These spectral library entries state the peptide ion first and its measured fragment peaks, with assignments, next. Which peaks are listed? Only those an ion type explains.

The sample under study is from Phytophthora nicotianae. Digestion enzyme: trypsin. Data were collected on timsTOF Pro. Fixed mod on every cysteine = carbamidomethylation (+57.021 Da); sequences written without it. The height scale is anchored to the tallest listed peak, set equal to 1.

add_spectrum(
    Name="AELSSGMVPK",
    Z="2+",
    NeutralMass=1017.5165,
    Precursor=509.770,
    peaks=[(244.168, 0.036, "y2"), (314.176, 0.031, "b3"), (501.253, 0.042, "precursor-NH3++"), (531.289, 0.063, "y5"), (600.320, 0.027, "y6-H2O"), (618.332, 0.281, "y6"), (705.363, 1.000, "y7"), (818.446, 0.785, "y8"), (947.496, 0.050, "y9")]
)
Match probability: 99%

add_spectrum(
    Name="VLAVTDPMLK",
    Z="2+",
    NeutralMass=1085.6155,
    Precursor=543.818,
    peaks=[(284.201, 0.054, "b3"), (470.284, 0.011, "y4-H2O"), (488.293, 0.248, "y4"), (585.306, 0.015, "y5-H2O"), (603.325, 0.048, "y5"), (704.368, 0.379, "y6"), (803.437, 0.313, "y7"), (874.474, 1.000, "y8"), (987.562, 0.123, "y9")]
)
Match probability: 99%

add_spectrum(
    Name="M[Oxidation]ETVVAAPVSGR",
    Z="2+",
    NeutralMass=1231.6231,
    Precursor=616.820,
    peaks=[(277.090, 0.095, "b2"), (378.136, 0.105, "b3"), (459.192, 0.188, "b4-H2O"), (477.205, 0.214, "b4"), (515.296, 0.403, "y5"), (576.276, 0.176, "b5"), (586.334, 0.379, "y6"), (607.817, 0.082, "precursor-H2O++"), (629.296, 0.048, "b6-H2O"), (647.313, 0.078, "b6"), (657.370, 0.905, "y7"), (700.339, 0.070, "b7-H2O"), (718.349, 0.188, "b7"), (756.439, 1.000, "y8"), (855.509, 0.399, "y9"), (956.555, 0.401, "y10"), (1085.601, 0.036, "y11"), (1232.633, 0.535, "precursor")]
)
Match probability: 99%